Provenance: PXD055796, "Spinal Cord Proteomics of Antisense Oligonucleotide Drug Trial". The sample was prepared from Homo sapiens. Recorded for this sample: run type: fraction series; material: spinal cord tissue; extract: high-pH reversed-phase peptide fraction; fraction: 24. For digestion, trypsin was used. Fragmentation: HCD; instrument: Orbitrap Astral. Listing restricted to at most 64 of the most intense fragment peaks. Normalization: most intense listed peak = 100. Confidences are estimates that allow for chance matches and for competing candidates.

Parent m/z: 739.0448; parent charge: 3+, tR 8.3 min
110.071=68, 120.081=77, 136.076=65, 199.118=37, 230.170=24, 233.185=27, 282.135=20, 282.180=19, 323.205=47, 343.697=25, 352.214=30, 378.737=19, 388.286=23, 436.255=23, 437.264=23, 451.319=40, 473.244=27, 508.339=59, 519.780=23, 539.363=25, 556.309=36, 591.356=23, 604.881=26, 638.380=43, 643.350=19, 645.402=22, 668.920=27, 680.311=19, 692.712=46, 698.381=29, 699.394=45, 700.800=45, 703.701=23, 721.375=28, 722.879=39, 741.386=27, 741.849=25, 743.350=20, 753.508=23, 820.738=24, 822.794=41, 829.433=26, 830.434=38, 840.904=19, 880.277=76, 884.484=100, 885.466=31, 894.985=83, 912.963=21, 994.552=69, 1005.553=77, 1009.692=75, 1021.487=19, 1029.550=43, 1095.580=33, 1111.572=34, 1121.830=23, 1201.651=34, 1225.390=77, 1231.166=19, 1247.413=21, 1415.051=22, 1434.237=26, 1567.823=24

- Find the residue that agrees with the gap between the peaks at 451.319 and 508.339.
  The gap amounts to 57.020; the matching residue is glycine (G) at residue mass 57.021.

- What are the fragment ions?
  451.319 y1 +K[TMTpro]
508.339 y2 +G
645.402 y3 +H
323.205 y3++
1111.572 y7
840.904 y11++
436.255 b1 +[TMTpro]-M
698.381 b3 +VY
829.433 b4 +M
110.071 imm(H)
120.081 imm(F)
136.076 imm(Y)

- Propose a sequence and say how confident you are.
  [TMTpro]-MVYMFQYDSTHGK[TMTpro] (almost certain)

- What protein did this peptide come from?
  Glyceraldehyde-3-phosphate dehydrogenase (GAPDH, P04406), residues 43 to 55.

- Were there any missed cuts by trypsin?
  None.

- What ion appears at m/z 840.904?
  For m/z 840.904, the assignment is y11++: the last 11 residues (YMFQYDSTHGK), charge 2+.

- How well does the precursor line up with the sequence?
  Referenced to the computed m/z of 739.0439, the error is +1.2 ppm.